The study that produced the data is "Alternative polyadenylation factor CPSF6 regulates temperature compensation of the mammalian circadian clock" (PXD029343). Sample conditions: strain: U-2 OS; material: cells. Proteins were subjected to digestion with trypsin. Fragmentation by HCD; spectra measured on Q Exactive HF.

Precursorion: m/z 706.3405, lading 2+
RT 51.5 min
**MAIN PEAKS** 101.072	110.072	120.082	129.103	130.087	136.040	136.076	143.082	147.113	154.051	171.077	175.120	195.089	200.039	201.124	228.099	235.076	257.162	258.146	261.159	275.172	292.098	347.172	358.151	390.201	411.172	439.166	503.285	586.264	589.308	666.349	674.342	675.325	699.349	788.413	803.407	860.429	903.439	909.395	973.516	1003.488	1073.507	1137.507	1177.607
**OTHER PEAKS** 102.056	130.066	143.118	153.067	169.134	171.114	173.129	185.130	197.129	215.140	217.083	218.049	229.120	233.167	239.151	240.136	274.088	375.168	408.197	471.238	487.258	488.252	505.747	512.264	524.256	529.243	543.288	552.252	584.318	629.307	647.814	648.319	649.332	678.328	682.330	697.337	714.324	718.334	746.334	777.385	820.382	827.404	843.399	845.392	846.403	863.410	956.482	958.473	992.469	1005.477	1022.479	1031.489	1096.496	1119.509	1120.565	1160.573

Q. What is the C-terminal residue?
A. That is lysine (K).

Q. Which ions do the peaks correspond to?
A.
mz,ion
147.113,y1 +K
275.172,y2 +Q
390.201,y3 +D
503.285,y4 +L
666.349,y5 +Y
803.407,y6 +H
860.429,y7 +G
973.516,y8 +I
487.258,y8²⁺
1177.607,y10 +GF
589.308,y10²⁺
235.076,b2 +SM(+15.99)
292.098,b3 +G
439.166,b4 +F
552.252,b5 +I
746.334,b7 +GH
909.395,b8 +Y
1022.479,b9 +L
1137.507,b10 +D
129.103,y1-H2O
130.087,y1-NH3
257.162,y2-H2O
258.146,y2-NH3
843.399,y7-NH3
956.482,y8-NH3
1160.573,y10-NH3
171.077,b2-CH4SO
228.099,b3-CH4SO
274.088,b3-H2O
375.168,b4-CH4SO
488.252,b5-CH4SO
682.330,b7-CH4SO
845.392,b8-CH4SO
1073.507,b10-CH4SO
411.172,a4
524.256,a5
718.334,a7
674.342,parent-CH4SO²⁺
697.337,parent-H2O²⁺
143.118,int. IG-CO
171.114,int. IG
195.089,int. GH
201.124,int. LD-CO
229.120,int. LD
233.167,int. FI-CO
261.159,int. FI
358.151,int. GHY
471.238,int. IGHY
529.243,int. HYLD
101.072,immonium Q
110.072,immonium H
120.082,immonium F
136.076,immonium Y

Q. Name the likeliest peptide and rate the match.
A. SM(+15.99)GFIGHYLDQK
Match probability: 99%

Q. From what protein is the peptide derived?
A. ATP-citrate synthase (ACLY, P53396), residues 1066 to 1077.